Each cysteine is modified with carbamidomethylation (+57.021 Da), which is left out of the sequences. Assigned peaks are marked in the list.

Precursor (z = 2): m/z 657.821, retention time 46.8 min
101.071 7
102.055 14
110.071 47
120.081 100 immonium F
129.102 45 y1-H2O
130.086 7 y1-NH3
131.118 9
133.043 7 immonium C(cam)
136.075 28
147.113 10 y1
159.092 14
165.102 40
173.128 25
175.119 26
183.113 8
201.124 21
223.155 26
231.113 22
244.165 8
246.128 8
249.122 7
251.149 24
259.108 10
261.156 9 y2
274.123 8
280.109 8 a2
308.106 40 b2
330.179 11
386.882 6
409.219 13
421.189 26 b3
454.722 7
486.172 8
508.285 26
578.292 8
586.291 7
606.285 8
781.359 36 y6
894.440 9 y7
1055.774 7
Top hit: FCLICNFVNK, firm
Formula: C59H91N15O15S2
Matched intensity: 39%
Organism: Toxoplasma gondii
Neutral mass: 1313.627 Da

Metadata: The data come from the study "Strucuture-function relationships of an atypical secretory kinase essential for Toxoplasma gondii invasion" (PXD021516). The sample is from Toxoplasma gondii GT1. Digestion was done with trypsin. The measurements were made on Q Exactive Plus.